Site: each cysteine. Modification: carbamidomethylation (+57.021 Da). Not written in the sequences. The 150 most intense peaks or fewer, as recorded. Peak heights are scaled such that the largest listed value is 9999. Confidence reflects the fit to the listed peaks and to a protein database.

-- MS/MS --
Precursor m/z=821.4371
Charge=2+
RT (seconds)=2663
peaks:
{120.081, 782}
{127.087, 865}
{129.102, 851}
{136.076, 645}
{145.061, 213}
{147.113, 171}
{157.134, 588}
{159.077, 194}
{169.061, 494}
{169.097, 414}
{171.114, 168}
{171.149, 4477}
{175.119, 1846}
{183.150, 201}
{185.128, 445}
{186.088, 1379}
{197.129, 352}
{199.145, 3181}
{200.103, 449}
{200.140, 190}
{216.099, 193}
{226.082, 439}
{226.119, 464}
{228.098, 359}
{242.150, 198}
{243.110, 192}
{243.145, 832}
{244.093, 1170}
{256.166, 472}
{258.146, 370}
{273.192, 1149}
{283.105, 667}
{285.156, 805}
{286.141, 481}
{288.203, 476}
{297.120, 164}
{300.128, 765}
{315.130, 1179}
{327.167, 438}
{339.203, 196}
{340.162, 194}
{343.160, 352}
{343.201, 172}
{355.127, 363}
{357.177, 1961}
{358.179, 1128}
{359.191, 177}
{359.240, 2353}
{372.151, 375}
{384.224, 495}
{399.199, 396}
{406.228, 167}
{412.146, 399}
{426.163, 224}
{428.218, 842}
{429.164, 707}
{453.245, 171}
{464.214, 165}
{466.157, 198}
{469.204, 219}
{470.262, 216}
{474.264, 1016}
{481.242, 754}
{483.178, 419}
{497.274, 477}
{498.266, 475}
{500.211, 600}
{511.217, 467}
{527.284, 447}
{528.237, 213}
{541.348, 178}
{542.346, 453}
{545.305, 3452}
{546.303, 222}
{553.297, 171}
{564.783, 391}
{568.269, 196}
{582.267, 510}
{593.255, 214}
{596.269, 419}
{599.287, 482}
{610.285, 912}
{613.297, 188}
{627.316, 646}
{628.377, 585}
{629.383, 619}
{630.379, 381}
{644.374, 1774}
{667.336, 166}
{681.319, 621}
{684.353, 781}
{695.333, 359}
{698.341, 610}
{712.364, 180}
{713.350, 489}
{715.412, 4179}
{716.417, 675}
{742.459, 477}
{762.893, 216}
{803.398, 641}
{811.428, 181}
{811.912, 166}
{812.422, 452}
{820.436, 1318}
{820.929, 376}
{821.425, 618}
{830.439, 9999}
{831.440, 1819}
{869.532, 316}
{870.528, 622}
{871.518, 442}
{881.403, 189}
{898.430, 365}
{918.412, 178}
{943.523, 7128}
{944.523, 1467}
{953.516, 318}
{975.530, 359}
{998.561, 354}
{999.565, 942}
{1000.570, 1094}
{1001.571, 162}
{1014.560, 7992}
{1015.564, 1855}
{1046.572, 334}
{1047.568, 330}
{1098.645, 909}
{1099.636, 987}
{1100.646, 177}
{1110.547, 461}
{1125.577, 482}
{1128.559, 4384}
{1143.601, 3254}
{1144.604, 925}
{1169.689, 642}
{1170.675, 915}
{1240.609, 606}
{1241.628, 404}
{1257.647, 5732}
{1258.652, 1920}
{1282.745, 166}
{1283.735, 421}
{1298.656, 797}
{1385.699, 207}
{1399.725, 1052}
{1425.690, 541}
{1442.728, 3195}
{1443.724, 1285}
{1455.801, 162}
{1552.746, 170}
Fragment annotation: 157.134 is int AI-CO, 171.114 is int AV, 171.149 is a(2), 175.119 is y(1), 185.128 is int AI, 186.088 is int GQ, 199.145 is b(2), 216.099 is int NE-CO, 226.082 is int NE-H2O, 242.150 is int AVA, 243.110 is int QN, 244.093 is int NE, 256.166 is b(3), 285.156 is int VGQ, 286.141 is int DAV, 288.203 is y(2), 297.120 is int NEA-H2O, 315.130 is int NEA, 357.177 is int DAVA, 359.240 is y(3), 372.151 is int QNE, 384.224 is b(4), 399.199 is int VGQN, 428.218 is int NEAI, 474.264 is y(4), 481.242 is b(5)-NH3, 498.266 is b(5), 545.305 is y(5), 610.285 is b(6)-NH3, 627.316 is b(6), 644.374 is y(6), 681.319 is b(7)-NH3, 684.353 is y(13)-H2O++, 698.341 is b(7), 713.350 is y(14)-NH3++, 715.412 is y(7), 716.417 is y(7) isotope, 762.893 is y(15)-NH3++, 811.428 is b(8), 812.422 is prec-NH3++, 830.439 is y(8), 831.440 is y(8) isotope, 943.523 is y(9), 944.523 is y(9) isotope, 1014.560 is y(10), 1015.564 is y(10) isotope, 1143.601 is y(11), 1144.604 is y(11) isotope, 1240.609 is y(12)-NH3, 1257.647 is y(12), 1258.652 is y(12) isotope, 1385.699 is y(13), 1425.690 is y(14)-NH3, 1442.728 is y(14), 1443.724 is y(14) isotope
First choice: VVGQNEAIDAVADAIR via the M+1 peak (highly likely, 90%)
Modifications: none
Chemical formula: C69H117N21O25
Calculated mass: 1639.8529 Da
Matched intensity: 66%
Bonds covered: 14 of 15
Stretches of unproven order: none

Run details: The sample comes from Burkholderia sp. H5.7(2011). Sample conditions: strain: SRS-46; genome: SAMN08567954; material: cells; treatment: untreated (no uranium); dose: 0 µM uranium; time: 1 day; medium: 4 M medium with 0.04% yeast extract. The protease used was trypsin. Data were collected on Q Exactive.